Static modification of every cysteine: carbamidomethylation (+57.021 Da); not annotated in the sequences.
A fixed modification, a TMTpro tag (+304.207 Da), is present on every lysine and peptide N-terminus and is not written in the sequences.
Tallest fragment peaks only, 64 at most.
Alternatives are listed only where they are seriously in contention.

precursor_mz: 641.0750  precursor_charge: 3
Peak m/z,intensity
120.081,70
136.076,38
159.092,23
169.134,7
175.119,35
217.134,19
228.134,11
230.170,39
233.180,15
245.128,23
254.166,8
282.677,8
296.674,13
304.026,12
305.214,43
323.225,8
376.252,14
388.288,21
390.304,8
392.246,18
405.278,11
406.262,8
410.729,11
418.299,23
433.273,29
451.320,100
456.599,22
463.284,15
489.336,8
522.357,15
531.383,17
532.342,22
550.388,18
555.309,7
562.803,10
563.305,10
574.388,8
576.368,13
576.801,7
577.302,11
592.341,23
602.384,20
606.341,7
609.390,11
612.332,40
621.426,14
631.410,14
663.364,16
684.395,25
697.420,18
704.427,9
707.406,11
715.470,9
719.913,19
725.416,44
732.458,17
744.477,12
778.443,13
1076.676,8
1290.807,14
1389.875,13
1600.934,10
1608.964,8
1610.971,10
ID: QVVTLLNELKR
Posterior probability: 0.90
Not ruled out: none found
Chemical formula: C74[13C]14H155N19[15N]4O23 | Error: +0.8 ppm | Matched intensity: 17%
Matched peaks:
175.119	y1
1076.676	y6
1290.807	y8
1389.875	y9
433.273	b1
532.342	b2
631.410	b3
732.458	b4
405.278	a1
305.214	cleaved tag

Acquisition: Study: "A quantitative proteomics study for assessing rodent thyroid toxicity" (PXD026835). Sampled organism(s): Rattus norvegicus. Protease: trypsin. The spectra come from Q Exactive HF, and fragmentation was by HCD.